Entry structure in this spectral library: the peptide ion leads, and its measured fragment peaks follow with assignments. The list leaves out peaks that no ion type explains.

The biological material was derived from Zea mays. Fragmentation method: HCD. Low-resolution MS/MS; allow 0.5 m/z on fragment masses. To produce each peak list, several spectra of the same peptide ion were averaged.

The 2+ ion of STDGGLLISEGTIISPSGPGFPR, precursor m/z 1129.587
400.21 : 1807 (b5-H2O)
513.30 : 2612 (b6-H2O)
531.33 : 1743 (b6)
573.40 : 1292 (y5)
616.41 : 1470 (a7)
630.42 : 1375 (y6)
729.45 : 1119 (a8)
757.51 : 1216 (b8)
814.54 : 6162 (y8)
901.53 : 8145 (y9)
902.52 : 3184 (y9 M+1)
1014.63 : 6396 (y10)
1015.64 : 2966 (y10 M+1)
1228.74 : 1476 (y12)
1229.74 : 771 (y12 M+1)
1285.76 : 5410 (y13)
1286.76 : 3401 (y13 M+1)
1414.84 : 2166 (y14)
1415.82 : 1680 (y14 M+1)
1483.85 : 984 (y15-H2O)
1501.86 : 10000 (y15)
1502.86 : 7495 (y15 M+1)
1614.94 : 3635 (y16)
1615.96 : 3057 (y16 M+1)
1728.09 : 1488 (y17)
1729.10 : 1165 (y17 M+1)
Chance of being right: 99%

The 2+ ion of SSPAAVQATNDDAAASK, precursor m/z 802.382
272.06 : 1373 (b3)
447.15 : 3508 (y5)
562.26 : 3137 (y6)
641.19 : 1562 (b7)
677.32 : 2066 (y7)
892.33 : 6891 (y9)
893.33 : 3477 (y9 M+1)
963.39 : 10000 (y10)
964.38 : 4229 (y10 M+1)
1073.44 : 2652 (y11-H2O)
1074.40 : 8391 (y11-NH3)
1075.38 : 3848 (y11-NH3 M+1)
1091.43 : 9775 (y11)
1092.41 : 5648 (y11 M+1)
1190.50 : 6123 (y12)
1261.53 : 3796 (y13)
1262.54 : 2584 (y13 M+1)
Chance of being right: 99%

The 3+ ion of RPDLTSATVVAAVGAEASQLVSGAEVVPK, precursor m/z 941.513
147.13 : 1832 (y1)
226.23 : 1770 (a2 or y2-H2O)
244.20 : 10000 (y2)
254.19 : 551 (b2)
343.29 : 2817 (y3)
369.18 : 674 (b3)
442.36 : 1038 (y4)
471.45 : 1644 (b9 2+)
520.69 : 3528 (b10 2+)
556.54 : 5254 (b11 2+)
571.50 : 917 (y5)
583.37 : 592 (b5)
592.06 : 4441 (b12 2+)
641.66 : 2035 (b13 2+)
669.78 : 1509 (b14 2+)
699.53 : 1960 (y7)
700.48 : 793 (y7 M+1)
705.69 : 1039 (b15 2+)
741.54 : 697 (b7)
769.86 : 883 (b16 2+)
786.53 : 2622 (y8)
787.52 : 936 (y8 M+1)
805.67 : 536 (b17 2+)
824.53 : 920 (b8-H2O)
842.58 : 1063 (b8)
885.57 : 2323 (y9)
886.58 : 1248 (y9 M+1)
923.63 : 573 (b9-H2O)
969.89 : 1893 (b20 2+)
998.66 : 1791 (y10)
999.62 : 923 (y10 M+1)
1040.66 : 2379 (b10)
1083.65 : 567 (a11)
1111.71 : 2179 (b11)
1112.71 : 1133 (b11 M+1)
1182.72 : 3086 (b12)
1183.71 : 1833 (b12 M+1)
1213.73 : 1475 (y12)
1214.78 : 708 (y12 M+1)
1253.78 : 740 (a13)
1281.79 : 3323 (b13)
1282.78 : 2135 (b13 M+1)
1284.78 : 997 (y13)
1285.80 : 740 (y13 M+1)
1338.84 : 809 (b14)
1339.83 : 556 (b14 M+1)
1409.86 : 715 (b15)
1410.87 : 544 (b15 M+1)
1538.90 : 767 (b16)
1539.96 : 627 (b16 M+1)
1541.88 : 787 (y16)
1542.98 : 521 (y16 M+1)
Chance of being right: 99%

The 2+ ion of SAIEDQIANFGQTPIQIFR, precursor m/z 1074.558
159.12 : 1813 (b2)
175.20 : 2502 (y1)
244.14 : 2389 (a3)
272.21 : 2185 (b3)
322.25 : 2776 (y2)
373.26 : 2308 (a4)
383.24 : 1600 (b4-H2O)
401.27 : 1644 (b4)
435.33 : 1689 (y3)
498.33 : 1237 (b5-H2O)
516.36 : 1406 (b5)
563.38 : 2207 (y4)
626.43 : 1901 (b6-H2O)
644.39 : 2062 (b6)
645.41 : 1051 (b6 M+1)
729.52 : 1071 (a7)
739.52 : 1326 (b7-H2O)
756.53 : 1136 (y6-NH3)
757.51 : 2179 (b7)
773.59 : 8174 (y6)
774.57 : 3486 (y6 M+1)
874.60 : 4053 (y7)
875.65 : 2014 (y7 M+1)
1002.64 : 1943 (y8)
1059.65 : 7715 (y9)
1060.70 : 4268 (y9 M+1)
1206.78 : 4429 (y10)
1207.79 : 2915 (y10 M+1)
1303.75 : 1063 (y11-NH3)
1320.78 : 5190 (y11)
1321.82 : 3501 (y11 M+1)
1374.84 : 1249 (y12-NH3)
1391.85 : 10000 (y12)
1392.83 : 6528 (y12 M+1)
1504.90 : 2776 (y13)
1505.94 : 2089 (y13 M+1)
Chance of being right: 99%

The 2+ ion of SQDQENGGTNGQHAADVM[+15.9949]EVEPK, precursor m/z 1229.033
129.34 : 3145 (y1-H2O)
147.14 : 1063 (y1)
226.13 : 2461 (y2-H2O)
244.20 : 10000 (y2)
355.27 : 5962 (y3-H2O)
356.12 : 986 (y3-H2O M+1)
373.16 : 2803 (y3)
472.40 : 1260 (y4)
601.40 : 811 (y5)
748.57 : 1332 (y6 or b15 2+)
759.53 : 705 (b7)
847.43 : 1509 (y7)
935.76 : 1174 (y18 2+)
962.55 : 1138 (y8)
1104.66 : 1235 (y10)
1241.79 : 4666 (y11)
1242.67 : 1018 (y11 M+1)
Chance of being right: 99%